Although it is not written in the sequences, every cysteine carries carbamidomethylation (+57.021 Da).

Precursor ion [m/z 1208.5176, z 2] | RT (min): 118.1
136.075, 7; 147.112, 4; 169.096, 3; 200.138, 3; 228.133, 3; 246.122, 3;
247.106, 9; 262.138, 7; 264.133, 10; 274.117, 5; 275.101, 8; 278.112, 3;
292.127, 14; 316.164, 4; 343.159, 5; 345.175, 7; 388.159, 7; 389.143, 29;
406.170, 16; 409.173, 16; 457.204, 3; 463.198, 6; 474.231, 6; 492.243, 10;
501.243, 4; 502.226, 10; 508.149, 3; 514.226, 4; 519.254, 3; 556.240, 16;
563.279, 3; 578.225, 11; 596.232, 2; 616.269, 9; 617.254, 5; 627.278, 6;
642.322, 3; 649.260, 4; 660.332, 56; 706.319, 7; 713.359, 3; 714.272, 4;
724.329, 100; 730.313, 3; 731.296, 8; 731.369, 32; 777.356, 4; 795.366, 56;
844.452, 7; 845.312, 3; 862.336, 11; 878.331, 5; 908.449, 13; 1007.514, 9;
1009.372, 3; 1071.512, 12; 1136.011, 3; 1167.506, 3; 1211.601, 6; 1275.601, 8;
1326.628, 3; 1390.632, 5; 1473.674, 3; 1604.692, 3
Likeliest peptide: QYNLDNMM(+15.99)DGFYIAPAFM(+15.99)DK
Confidence: possible, 60%
Close rivals: QYNLDNM(+15.99)MDGFYIAPAFM(+15.99)DK, unlikely, 35%
Assignments (first sequence): 724.329 y6, 795.366 y7, 660.332 y6-CH4SO, 731.369 y7-CH4SO, 389.143 b3-NH3, 556.240 y4, 406.170 b3, 409.173 y3, 292.127 b2, 908.449 y8, 1071.512 y9, 578.225 int PAFM(+15.99)D, 862.336 b7-NH3, 264.133 a2, 492.243 y4-CH4SO, 502.226 b4-NH3, 616.269 b5-H2O, 1007.514 y9-CH4SO, 1275.601 y11, 731.296 b6-NH3, 275.101 b2-NH3, 388.159 b3-H2O, 345.175 y3-CH4SO, 844.452 y8-CH4SO, 706.319 y6-H2O, 136.075 imm. Y, 262.138 y2, 1211.601 y11-CH4SO, 463.198 int PAFM(+15.99), 627.278 y5, 274.117 b2-H2O, 617.254 b5-NH3, 1390.632 y12, 343.159 int NLD, 316.164 int PAF, 777.356 y7-H2O, 501.243 b4-H2O, 147.112 y1, 200.138 int NL-CO, 563.279 y5-CH4SO, 228.133 int NL, 457.204 int NLDN, 730.313 b6-H2O, 169.096 int AP, 519.254 b4, 1326.628 y12-CH4SO, 1009.372 b8-NH3, 508.149 int DNMM(+15.99), 278.112 int YN

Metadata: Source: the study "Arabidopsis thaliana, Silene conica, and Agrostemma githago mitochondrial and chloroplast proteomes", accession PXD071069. Experimental condition: organism: Arabidopsis thaliana; strain: Col-0; material: purified chloroplasts from rosette leaves; time: about 9 weeks after sowing; medium: potting mix, short day (10 h light); extract: PreOmics iST lysis, S-trap tryptic digest. The proteins were cleaved with trypsin. Spectra were recorded on Q Exactive HF using HCD fragmentation.